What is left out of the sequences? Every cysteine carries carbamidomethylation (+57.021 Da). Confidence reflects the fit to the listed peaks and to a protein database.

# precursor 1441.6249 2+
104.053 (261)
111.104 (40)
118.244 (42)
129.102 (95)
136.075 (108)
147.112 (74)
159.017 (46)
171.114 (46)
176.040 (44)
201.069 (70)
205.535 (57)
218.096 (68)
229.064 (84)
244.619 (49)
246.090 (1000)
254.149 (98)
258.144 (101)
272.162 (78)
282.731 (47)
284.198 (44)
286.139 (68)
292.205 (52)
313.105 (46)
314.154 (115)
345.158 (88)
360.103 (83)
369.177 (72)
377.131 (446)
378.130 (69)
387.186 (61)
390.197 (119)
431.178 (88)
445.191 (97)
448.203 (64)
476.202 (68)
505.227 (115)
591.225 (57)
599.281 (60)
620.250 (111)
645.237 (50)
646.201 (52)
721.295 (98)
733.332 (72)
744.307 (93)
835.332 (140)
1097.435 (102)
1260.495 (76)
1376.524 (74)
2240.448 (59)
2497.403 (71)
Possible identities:
1) MNMVDGLTLGALYQDYDFNTDDNEK | near certain, 99%
Mods: none; Calculated mass: 2881.2422 Da; Precursor error: -2.4 ppm; Intensity explained: 73%; Cleavages seen: 12 of 24; Observed mass: 2881.235 Da; Order taken from the database: M1-N2, G6-D15, D17-F18, N23-E24
Assignments:
| m/z | ion |
|---|---|
| 104.053 | immonium M |
| 129.102 | y(1)-H2O |
| 136.075 | immonium Y |
| 147.112 | y(1) |
| 171.114 | internal-GL |
| 218.096 | a(2) |
| 229.064 | b(2)-NH3 |
| 246.090 | b(2) |
| 254.149 | internal-GLT-H2O |
| 258.144 | y(2)-H2O |
| 272.162 | internal-GLT |
| 286.139 | internal-DGL |
| 345.158 | internal-NMV |
| 360.103 | b(3)-NH3 |
| 377.131 | b(3) |
| 387.186 | internal-DGLT |
| 390.197 | y(3) |
| 448.203 | a(4) |
| 476.202 | b(4) |
| 505.227 | y(4) |
| 591.225 | b(5) |
| 620.250 | y(5) |
| 721.295 | y(6) |
| 744.307 | b(7)-NH3 |
| 835.332 | y(7) |
| 1097.435 | y(9) |
| 1260.495 | y(10) |

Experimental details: The peptides come from proteins digested with trypsin. How were the spectra acquired? On Q Exactive, using HCD.